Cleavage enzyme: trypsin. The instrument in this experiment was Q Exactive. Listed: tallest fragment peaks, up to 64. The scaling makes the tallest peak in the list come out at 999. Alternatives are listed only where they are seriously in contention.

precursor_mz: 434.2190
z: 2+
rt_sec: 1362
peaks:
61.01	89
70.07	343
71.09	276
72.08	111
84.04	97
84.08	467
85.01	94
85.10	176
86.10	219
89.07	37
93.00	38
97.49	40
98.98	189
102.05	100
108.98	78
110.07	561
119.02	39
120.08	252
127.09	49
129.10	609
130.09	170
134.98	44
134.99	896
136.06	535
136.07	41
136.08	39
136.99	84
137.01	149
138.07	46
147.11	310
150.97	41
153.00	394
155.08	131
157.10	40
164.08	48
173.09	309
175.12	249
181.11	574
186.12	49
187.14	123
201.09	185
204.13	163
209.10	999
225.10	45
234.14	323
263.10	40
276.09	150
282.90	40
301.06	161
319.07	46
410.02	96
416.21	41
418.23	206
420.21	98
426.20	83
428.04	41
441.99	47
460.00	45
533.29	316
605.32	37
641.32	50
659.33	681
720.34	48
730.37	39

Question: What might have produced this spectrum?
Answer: HAPGSPSSK (0.99)

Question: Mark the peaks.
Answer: 70.07 [Imm-P], 84.08 [Imm-K-NH3], 110.07 [Imm-H], 129.10 [y1-H2O], 130.09 [y1-NH3], 147.11 [y1], 181.11 [a2], 209.10 [b2], 234.14 [y2], 418.23 [y4], 426.20 [int(PGSPS)], 641.32 [y7-H2O], 659.33 [y7], 730.37 [y8]

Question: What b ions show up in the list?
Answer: b2.